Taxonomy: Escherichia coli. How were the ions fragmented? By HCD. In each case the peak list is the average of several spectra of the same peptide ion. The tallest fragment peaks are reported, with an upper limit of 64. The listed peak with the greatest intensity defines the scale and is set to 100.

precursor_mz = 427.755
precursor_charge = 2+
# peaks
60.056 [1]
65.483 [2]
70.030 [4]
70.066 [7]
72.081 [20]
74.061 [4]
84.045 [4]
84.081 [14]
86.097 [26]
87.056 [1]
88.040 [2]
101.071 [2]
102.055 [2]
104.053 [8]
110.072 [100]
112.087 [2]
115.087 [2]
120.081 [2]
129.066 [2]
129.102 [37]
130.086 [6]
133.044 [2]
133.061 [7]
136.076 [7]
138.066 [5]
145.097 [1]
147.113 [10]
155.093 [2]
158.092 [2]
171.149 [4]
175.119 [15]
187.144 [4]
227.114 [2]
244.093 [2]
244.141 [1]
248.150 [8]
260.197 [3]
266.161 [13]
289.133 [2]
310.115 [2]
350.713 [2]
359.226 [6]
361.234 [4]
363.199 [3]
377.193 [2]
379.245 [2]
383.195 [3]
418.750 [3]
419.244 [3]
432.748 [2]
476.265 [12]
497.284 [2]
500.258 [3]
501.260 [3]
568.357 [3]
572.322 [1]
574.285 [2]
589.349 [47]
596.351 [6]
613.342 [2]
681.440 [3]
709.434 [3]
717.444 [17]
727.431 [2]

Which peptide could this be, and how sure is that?
HKLGLMR (99%)

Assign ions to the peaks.
| m/z | ion |
|---|---|
| 110.072 | imm H |
| 589.349 | y5 |
| 86.097 | imm L/I |
| 717.444 | y6 |
| 175.119 | y1 |
| 84.081 | imm K-NH3 |
| 266.161 | b2 |
| 476.265 | y4 |
| 248.150 | b2-H2O |
| 104.053 | imm M |
| 359.226 | y6^2 |
| 361.234 | b3-H2O |
| 418.750 | precursor-H2O^2 |
| 419.244 | y3 |
| 112.087 | imm R-NH3 |
| 289.133 | y2-NH3 |
| 158.092 | y1-NH3 |
| 379.245 | b3 |
| 350.713 | y6-NH3^2 |
| 572.322 | y5-NH3 |